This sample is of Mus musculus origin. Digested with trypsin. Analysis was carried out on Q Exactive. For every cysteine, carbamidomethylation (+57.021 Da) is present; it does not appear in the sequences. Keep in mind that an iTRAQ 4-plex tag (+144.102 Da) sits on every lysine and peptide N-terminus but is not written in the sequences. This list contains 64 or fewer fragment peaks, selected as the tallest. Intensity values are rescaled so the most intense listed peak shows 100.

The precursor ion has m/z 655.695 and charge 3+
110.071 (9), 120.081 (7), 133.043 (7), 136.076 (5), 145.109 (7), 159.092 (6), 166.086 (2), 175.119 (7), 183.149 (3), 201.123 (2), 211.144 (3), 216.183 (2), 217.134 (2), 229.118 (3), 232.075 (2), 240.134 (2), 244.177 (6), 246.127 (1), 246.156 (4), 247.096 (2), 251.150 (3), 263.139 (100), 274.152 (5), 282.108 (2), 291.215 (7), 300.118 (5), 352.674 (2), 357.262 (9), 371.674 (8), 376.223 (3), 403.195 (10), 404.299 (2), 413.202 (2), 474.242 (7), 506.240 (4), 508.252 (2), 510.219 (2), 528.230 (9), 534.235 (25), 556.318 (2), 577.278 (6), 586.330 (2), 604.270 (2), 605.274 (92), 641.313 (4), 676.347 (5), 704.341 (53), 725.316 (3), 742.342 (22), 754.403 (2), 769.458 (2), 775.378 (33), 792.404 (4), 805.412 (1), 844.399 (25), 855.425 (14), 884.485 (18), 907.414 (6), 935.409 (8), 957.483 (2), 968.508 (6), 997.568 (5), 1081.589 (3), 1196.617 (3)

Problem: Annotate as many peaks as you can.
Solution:
742.34,y6
884.49,b7
855.43,y7
357.26,b2
110.07,imm(H)
528.23,int(PSDLD)
371.67,y6++
145.11,tag ion
175.12,y1
474.24,y4
968.51,y8
244.18,b1
997.57,b8
300.12,int(PSD)
641.31,int(PSDLDL)
246.16,y2
1081.59,y9
725.32,y6-NH3
1196.62,y10
413.20,int(LPSD)
216.18,a1
769.46,b6
282.11,int(PSD-H2O)

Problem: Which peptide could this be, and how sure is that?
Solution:
1) VLPSDLDLLLHMNNAR | confident

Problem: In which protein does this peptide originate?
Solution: Protein THEM6 (Them6, Q80ZW2), residues 54 to 69.